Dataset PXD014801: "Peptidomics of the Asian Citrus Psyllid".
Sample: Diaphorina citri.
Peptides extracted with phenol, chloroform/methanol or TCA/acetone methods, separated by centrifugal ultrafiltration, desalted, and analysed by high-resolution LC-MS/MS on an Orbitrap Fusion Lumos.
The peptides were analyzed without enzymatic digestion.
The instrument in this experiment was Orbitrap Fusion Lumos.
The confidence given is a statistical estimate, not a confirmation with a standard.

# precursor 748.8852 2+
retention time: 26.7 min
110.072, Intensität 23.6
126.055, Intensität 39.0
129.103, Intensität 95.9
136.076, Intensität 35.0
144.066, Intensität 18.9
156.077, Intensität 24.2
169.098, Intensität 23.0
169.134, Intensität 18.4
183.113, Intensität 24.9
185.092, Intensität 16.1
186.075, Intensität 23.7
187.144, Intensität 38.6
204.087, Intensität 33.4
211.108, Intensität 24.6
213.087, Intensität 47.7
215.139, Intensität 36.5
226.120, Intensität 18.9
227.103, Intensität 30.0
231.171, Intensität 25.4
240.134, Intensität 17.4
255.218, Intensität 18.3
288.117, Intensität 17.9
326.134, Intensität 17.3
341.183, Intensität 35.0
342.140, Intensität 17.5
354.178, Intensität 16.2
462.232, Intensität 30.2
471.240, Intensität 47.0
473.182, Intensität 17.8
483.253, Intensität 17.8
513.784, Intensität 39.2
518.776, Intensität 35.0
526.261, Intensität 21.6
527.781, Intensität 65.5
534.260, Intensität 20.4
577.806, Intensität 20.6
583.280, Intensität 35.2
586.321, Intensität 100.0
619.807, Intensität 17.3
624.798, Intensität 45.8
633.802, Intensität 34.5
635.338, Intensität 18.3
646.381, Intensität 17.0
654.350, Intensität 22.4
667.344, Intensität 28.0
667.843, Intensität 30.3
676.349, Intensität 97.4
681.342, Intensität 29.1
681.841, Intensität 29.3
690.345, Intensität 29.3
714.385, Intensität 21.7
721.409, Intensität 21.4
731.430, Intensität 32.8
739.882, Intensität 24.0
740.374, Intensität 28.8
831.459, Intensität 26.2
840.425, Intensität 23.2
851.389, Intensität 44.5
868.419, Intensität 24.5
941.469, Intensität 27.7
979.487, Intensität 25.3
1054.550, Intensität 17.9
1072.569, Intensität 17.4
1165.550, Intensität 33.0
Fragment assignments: 183.113 -> a2 | 211.108 -> b2 | 231.171 -> y2 | 288.117 -> int GET | 326.134 -> b3 | 341.183 -> int PDK | 526.261 -> int PDKGQ | 577.806 -> y11-NH3(2+) | 583.280 -> b11(2+) | 586.321 -> y11(2+) | 624.798 -> b12-H2O(2+) | 633.802 -> b12(2+) | 646.381 -> y6 | 681.342 -> b13-H2O(2+) | 681.841 -> b13-H2O(2+) M+1 | 690.345 -> b13(2+) | 739.882 -> prec-H2O(2+) | 740.374 -> prec-NH3(2+) | 831.459 -> y8 | 851.389 -> b8 | 979.487 -> b9 | 1165.550 -> b11
ID: (-17.03)-QVDPDKGQKGETIV
Assignment confidence: confident
Other candidates: -
Bonds covered: 8 of 13
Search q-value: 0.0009
From protein: LHFPL tetraspan subfamily member 2 protein isoform X1 (LOC103512745, A0A3Q0J0D9)
Position in protein: 237-250
Taxon: Diaphorina citri
Residues whose order the peaks leave open: Q1-V2, P4-K6, G7-Q8, G10-E11